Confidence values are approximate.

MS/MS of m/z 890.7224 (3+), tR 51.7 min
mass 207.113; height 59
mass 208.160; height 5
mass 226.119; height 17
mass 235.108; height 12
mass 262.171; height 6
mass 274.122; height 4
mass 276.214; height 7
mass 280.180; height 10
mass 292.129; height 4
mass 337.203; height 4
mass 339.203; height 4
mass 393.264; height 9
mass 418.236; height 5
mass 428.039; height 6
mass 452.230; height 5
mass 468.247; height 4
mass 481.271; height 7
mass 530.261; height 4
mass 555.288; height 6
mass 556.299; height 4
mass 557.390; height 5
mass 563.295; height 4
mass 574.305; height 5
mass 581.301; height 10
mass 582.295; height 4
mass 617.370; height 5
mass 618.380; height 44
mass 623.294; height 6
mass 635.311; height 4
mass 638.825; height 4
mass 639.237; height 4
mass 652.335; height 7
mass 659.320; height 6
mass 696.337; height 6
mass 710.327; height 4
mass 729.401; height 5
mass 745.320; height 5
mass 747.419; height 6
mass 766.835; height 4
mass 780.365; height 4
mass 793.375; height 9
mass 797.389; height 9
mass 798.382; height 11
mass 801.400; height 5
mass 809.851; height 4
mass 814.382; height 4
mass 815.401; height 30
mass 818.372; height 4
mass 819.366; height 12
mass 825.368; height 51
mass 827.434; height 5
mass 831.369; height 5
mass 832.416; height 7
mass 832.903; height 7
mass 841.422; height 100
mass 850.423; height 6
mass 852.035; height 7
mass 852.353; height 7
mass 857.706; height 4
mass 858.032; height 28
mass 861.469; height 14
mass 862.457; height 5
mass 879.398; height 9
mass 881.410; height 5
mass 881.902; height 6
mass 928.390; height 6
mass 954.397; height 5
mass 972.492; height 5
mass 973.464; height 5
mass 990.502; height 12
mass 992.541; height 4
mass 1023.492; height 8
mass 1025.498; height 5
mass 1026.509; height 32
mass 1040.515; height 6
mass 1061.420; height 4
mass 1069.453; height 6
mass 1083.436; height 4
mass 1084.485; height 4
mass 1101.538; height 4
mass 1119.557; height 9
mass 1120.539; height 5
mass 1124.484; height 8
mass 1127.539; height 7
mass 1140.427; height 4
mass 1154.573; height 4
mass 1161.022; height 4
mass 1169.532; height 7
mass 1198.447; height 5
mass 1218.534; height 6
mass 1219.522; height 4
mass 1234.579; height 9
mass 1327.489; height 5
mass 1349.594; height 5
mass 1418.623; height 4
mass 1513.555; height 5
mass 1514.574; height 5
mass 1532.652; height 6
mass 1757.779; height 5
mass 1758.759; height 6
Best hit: SFGNNK[+4.0251]YPQNS[+79.9663]DDEENEPQIEK[+4.0251]
Estimated confidence: very strong, 99%
Not ruled out: n/a
Modifications: a SILAC label on K6, phosphorylation on S11 and a SILAC label on K22
Elemental formula: C108H153[2H]8N30O47P
Monoisotopic mass: 2669.1370 Da
Share of listed intensity explained: 41%
Bonds covered: 15 of 21
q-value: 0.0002
Protein: DNA polymerase zeta catalytic subunit (REV3L, O60673)
Location: 439-460
Residues whose order the peaks leave open: S1-F2, N4-K6, P8-Q9, P18-Q19, E21-K22
Annotation: 280.180 (y2), 393.264 (y3), 618.380 (y5), 747.419 (y6), 861.469 (y7), 990.502 (y8), 1119.557 (y9), 1234.579 (y10), 1349.594 (y11), 928.390 (y15²⁺), 1218.534 (y20²⁺), 235.108 (b2), 292.129 (b3), 652.335 (b6), 815.401 (b7), 1040.515 (b9), 1154.573 (b10), 262.171 (y2-H2O), 729.401 (y6-H2O), 972.492 (y8-H2O), 973.464 (y8-NH3), 1101.538 (y9-H2O), 1418.623 (y12-H3PO4), 1532.652 (y13-H3PO4), 766.835 (y13-H3PO4²⁺), 1757.779 (y15-H3PO4), 879.398 (y15-H3PO4²⁺), 1124.484 (y18-NH3²⁺), 1169.532 (y20-H3PO4²⁺), 274.122 (b3-H2O), 635.311 (b6-NH3), 797.389 (b7-H2O), 798.382 (b7-NH3), 1023.492 (b9-NH3), 207.113 (a2), 339.203 (PQI internal), 418.236 (GNNK[+4.0251] internal), 468.247 (EPQI internal)

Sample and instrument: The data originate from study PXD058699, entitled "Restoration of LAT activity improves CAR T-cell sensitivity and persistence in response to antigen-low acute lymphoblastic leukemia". Source species: Homo sapiens. Digest: trypsin. Measured on Q Exactive HF-X (HCD).